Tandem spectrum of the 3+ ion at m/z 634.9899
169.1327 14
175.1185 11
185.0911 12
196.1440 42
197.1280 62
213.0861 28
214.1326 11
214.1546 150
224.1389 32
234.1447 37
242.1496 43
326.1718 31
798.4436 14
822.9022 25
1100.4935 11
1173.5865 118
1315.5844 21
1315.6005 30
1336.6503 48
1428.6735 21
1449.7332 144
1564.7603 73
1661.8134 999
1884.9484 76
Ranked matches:
1. QIPDLYPDRNESQISK (fairly confident)
Modifications: none
Elemental formula: C82H131N23O29
Precursor mass error: -0.2 ppm
Share of listed intensity explained: 86%
Cleavages seen: 7 of 15
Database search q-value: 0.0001
Protein match: Shugoshin 2A (Sgo2a, Q7TSY8)
Residues: 673-688
Species: Mus musculus
Measured neutral mass: 1901.948 Da
Order taken from the database: Q1-I2, P7-S12, Q13-I14, S15-K16
Annotated peaks:
169.1327 14 ?
175.1185 11 ?
185.0911 12 internal-PD-CO
196.1440 42 ?
197.1280 62 ?
213.0861 28 internal-PD
214.1326 11 ?
214.1546 150 a2
224.1389 32 b2-H2O
234.1447 37 y2
242.1496 43 b2
326.1718 31 internal-IPD
798.4436 14 ?
822.9022 25 y14-NH3^2
1100.4935 11 ?
1173.5865 118 y10
1315.5844 21 ?
1315.6005 30 ?
1336.6503 48 y11
1428.6735 21 b12
1449.7332 144 y12
1564.7603 73 y13
1661.8134 999 y14
1884.9484 76 ?

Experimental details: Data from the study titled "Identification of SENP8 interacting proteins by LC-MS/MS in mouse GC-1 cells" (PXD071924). Sample source (organism): Mus musculus. Conditions of this sample: strain: GC-1 spermatogonial cell line; material: cell lysate; extract: anti-Flag immunoprecipitation, in-gel digest. Digestion protease: trypsin. The instrument used was Orbitrap Fusion Lumos. Peaks come from MaxQuant's processed lists, in which most multiply charged fragments are given as 1+.